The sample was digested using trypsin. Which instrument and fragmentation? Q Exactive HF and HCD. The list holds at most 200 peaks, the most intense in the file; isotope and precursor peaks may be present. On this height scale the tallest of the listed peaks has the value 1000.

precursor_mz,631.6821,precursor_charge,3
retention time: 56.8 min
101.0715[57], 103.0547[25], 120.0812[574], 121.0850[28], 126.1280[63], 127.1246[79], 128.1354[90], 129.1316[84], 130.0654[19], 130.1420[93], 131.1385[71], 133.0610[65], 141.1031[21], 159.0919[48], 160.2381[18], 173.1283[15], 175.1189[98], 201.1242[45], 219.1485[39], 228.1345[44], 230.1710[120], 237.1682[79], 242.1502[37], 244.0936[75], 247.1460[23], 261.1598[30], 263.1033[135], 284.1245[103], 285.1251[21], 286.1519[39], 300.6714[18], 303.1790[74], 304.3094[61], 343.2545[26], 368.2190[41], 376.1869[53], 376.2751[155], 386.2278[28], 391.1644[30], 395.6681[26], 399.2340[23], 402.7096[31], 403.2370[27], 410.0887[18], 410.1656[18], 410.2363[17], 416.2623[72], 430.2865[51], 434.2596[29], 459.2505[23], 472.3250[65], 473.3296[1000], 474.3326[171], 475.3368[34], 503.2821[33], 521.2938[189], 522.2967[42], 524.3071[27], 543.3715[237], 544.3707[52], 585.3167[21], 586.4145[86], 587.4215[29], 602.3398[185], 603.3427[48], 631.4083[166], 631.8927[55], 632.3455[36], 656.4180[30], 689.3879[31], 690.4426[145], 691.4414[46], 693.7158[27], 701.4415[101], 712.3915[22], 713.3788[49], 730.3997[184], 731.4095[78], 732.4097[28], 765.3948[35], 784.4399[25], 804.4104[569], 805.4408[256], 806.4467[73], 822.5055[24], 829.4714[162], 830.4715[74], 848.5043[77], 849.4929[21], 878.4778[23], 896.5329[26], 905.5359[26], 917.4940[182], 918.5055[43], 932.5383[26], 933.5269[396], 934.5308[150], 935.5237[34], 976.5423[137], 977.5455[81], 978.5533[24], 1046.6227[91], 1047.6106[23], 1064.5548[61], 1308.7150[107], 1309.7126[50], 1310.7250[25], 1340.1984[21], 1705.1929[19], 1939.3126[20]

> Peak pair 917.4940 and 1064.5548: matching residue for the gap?
The gap equals 147.0608 and corresponds to phenylalanine (F), which has a residue mass of 147.0684.

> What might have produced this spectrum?
(tmt)-GFSPADIFVQWLQR
Confidence: high

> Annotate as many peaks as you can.
120.08: Imm-F
804.41: b6
521.29: b3
602.34: y4
730.40: y5
917.49: b7
829.47: y6
976.54: y7
230.17: intact tag
284.12: internal PAD
175.12: y1
130.14: reporter ion
128.14: reporter ion
129.13: reporter ion
977.55: y7 M+1
127.12: reporter ion
731.41: y5 M+1
303.18: y2
830.47: y6 M+1
416.26: y3
131.14: reporter ion
126.13: reporter ion
1064.55: b8
101.07: Imm-Q
376.19: internal DIF
713.38: y5-NH3
159.09: Imm-W
603.34: y4 M+1
918.51: b7 M+1
522.30: b3 M+1
286.15: y2-NH3
503.28: b3-H2O
689.39: b5
434.26: b2
732.41: y5 M+2
121.09: Imm-F M+1
978.55: y7 M+2
399.23: y3-NH3
585.32: y4-NH3
285.13: internal PAD M+1

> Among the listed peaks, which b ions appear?
b2, b3, b5, b6, b7 and b8.

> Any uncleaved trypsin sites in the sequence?
Zero.

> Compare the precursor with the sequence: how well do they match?
Since the calculated m/z is 631.6789, the error works out to +5.1 ppm.

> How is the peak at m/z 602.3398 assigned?
Ion y4 is the peak at m/z 602.3398: the last 4 residues (WLQR), charge 1+.